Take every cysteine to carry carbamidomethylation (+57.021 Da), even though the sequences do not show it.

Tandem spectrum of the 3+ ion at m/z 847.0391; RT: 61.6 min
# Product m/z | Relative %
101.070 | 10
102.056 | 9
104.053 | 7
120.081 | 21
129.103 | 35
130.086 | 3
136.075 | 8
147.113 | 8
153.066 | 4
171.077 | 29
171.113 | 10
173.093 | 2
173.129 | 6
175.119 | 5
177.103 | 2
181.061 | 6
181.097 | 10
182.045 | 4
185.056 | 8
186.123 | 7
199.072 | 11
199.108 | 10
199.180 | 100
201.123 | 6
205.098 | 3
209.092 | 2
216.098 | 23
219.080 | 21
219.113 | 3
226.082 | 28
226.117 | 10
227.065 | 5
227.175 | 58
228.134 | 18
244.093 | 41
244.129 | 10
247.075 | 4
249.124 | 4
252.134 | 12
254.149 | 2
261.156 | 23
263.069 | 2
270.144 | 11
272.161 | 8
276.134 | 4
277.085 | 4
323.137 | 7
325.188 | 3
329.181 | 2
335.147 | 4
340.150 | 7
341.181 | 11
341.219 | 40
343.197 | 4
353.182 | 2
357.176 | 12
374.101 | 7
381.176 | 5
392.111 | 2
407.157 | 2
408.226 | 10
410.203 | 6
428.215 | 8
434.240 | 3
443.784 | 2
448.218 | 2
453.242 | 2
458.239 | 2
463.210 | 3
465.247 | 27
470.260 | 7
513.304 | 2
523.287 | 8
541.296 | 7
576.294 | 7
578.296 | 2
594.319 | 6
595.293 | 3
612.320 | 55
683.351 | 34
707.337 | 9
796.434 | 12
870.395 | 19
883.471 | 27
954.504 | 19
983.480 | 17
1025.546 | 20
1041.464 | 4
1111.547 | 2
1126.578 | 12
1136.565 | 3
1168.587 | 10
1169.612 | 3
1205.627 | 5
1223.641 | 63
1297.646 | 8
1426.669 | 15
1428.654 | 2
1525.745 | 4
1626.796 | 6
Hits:
1. DMQDM(ox)EFTVEEGKLYMLQCR (0.50)
2. DM(ox)QDMEFTVEEGKLYMLQCR (0.40)
Too few site-determining ions to place the modification firmly.
Measured neutral mass: 2538.095 Da
What each peak is, assuming the first: [(101.070, "Q immonium"), (102.056, "E immonium"), (104.053, "M immonium"), (120.081, "F immonium"), (136.075, "Y immonium"), (175.119, "y1"), (219.080, "a2"), (247.075, "b2"), (335.147, "y2"), (463.210, "y3"), (576.294, "y4"), (707.337, "y5"), (870.395, "y6"), (983.480, "y7"), (1168.587, "y9"), (1297.646, "y10"), (1426.669, "y11"), (1525.745, "y12"), (1626.796, "y13")]
Apparently also in the isolation window: IINEPTAASLAFGFNK (2+, m/z 846.95): y1 147.113, b2 227.175, y2 261.156, b3 341.219, y3 408.226, y4 465.247, b4 470.260, y6 683.351, y7 796.434, y8 883.471, y9 954.504, y10 1025.546, y12 1223.641

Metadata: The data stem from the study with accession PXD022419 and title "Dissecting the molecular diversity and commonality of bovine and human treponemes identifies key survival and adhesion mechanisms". Conditions of this sample: material: cell pellet. The proteins were cleaved with trypsin. Acquisition instrument: Q Exactive.